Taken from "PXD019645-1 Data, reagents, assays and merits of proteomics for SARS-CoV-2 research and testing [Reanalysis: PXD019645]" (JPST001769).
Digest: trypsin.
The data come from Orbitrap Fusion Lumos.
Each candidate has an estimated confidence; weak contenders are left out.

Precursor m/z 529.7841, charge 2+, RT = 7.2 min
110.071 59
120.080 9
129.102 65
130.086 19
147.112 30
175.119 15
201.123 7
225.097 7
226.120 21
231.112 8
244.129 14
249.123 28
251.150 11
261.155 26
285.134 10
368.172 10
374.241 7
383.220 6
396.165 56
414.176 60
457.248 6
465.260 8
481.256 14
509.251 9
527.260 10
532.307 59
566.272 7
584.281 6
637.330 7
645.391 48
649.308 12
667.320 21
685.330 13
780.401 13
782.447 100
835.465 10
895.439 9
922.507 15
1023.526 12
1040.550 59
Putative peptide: EFHLGTLNK (high, 99%)
Modified residues: none; Formula: C48H75N13O14; Mass error: -1.9 ppm; Intensity explained: 76%; Backbone bonds with an ion: 8 of 8; Order not fixed by the main ion series: none
Fragment annotation: y1 147.112, y2 261.155, y3 374.241, y5 532.307, y6 645.391, y7 782.447, y8++ 465.260, b3 414.176, b4 527.260, b5 584.281, b6 685.330, y1-H2O 129.102, y1-NH3 130.086, y2-NH3 244.129, b3-H2O 396.165, b4-H2O 509.251, b5-H2O 566.272, b6-H2O 667.320, b7-H2O 780.401, a2 249.123, internal HL 251.150, internal FH 285.134, immonium H 110.071, immonium F 120.080